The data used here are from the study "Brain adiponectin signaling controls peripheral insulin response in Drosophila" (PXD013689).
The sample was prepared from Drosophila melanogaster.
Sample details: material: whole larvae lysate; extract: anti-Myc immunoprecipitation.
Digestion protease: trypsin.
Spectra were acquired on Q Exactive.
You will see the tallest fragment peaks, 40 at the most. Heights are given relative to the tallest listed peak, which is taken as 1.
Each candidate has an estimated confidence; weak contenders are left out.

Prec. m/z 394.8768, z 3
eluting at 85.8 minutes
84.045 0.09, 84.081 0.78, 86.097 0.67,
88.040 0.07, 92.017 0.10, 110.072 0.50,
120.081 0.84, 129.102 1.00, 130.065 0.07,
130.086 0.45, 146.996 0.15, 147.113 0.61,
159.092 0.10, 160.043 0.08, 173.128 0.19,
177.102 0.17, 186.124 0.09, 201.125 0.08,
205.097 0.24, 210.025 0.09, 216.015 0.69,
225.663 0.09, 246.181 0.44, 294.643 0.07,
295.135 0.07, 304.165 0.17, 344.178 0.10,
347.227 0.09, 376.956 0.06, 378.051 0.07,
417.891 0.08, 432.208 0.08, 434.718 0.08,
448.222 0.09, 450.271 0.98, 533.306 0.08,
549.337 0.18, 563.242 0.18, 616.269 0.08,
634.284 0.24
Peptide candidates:
1) KSTDFAWTVK (0.99)
Formula: C55H83N13O16
Calculated mass: 1181.6081 Da
Precursor error: +0.4 ppm
Matched intensity: 44%
Bond coverage: 6 of 9
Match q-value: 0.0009
Observed mass: 1181.609 Da
Peak annotations: Imm-K-NH3 (84.081), Imm-D (88.040), Imm-F (120.081), y1-H2O (129.102), y1-NH3 (130.086), y1 (147.113), b3++ (159.092), y2 (246.181), y3 (347.227), b4 (432.208), y4 (533.306)